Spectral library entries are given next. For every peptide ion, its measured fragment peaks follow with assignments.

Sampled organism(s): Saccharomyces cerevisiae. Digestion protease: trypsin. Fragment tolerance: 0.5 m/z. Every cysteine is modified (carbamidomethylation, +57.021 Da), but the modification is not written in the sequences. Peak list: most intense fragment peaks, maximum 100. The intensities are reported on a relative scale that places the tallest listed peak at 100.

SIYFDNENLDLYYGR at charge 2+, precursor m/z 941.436
{558.30, 100%} y_4
{841.91, 89%}
{415.24, 64%}
{395.25, 58%} y_3
{841.41, 58%} y_13^2
{426.21, 50%}
{786.41, 48%} y_6
{316.17, 47%}
{933.46, 40%}
{671.39, 40%} y_5
{932.96, 30%}
{668.34, 28%}
{1013.54, 28%} y_8
{759.88, 26%} y_12^2
{932.47, 26%} precursor-H2O^2
{899.50, 25%} y_7
{364.23, 24%} b_3
{559.31, 22%} y_4+i
{760.38, 21%}
{915.41, 19%}
{783.42, 18%}
{515.31, 18%}
{1014.55, 17%} y_8+i
{842.42, 17%}
{396.25, 15%} y_3+i
{787.42, 15%}
{377.18, 15%} y_3-H2O
{686.37, 15%} y_11^2
{832.90, 15%}
{852.38, 15%} b_7-NH3
{483.30, 14%} a_4
{507.23, 13%}
{365.23, 12%}
{511.30, 12%} b_4
{869.40, 12%} b_7
{900.51, 12%} y_7+i
{788.42, 12%}
{486.32, 11%}
{319.21, 11%}
{514.31, 11%}
{673.40, 11%}
{416.24, 11%}
{427.22, 11%}
{1142.59, 11%} y_9
{870.41, 11%}
{931.96, 11%}
{415.23, 10%}
{669.29, 10%}
{914.41, 10%}
{824.89, 10%}
{442.27, 9%}
{600.35, 9%}
{626.82, 9%}
{767.32, 9%}
{542.25, 9%}
{470.26, 9%}
{985.45, 9%}
{860.43, 9%}
{470.29, 9%}
{968.54, 9%}
{685.37, 8%}
{842.33, 8%}
{480.25, 8%}
{725.36, 8%}
{424.26, 8%}
{405.24, 8%}
{786.58, 7%}
{824.45, 7%}
{626.32, 7%} b_5
{889.94, 7%}
{657.36, 7%}
{711.82, 7%}
{933.96, 7%}
{571.29, 7%}
{898.46, 7%}
{925.00, 7%}
{775.40, 7%}
{653.26, 7%}
{783.93, 7%}
{485.29, 7%}
{485.26, 7%}
{392.23, 6%}
{529.28, 6%}
{984.46, 6%}
{919.93, 6%}
{782.91, 6%}
{903.39, 6%}
{370.24, 6%}
{612.31, 6%}
{783.33, 6%}
{943.97, 6%}
{961.46, 6%}
{618.29, 6%}
{843.42, 6%}
{983.44, 6%} b_8
{750.30, 6%}
{924.97, 6%}
{740.37, 6%} b_6
{817.42, 6%}
{652.31, 6%}
Chance of being right: 0.99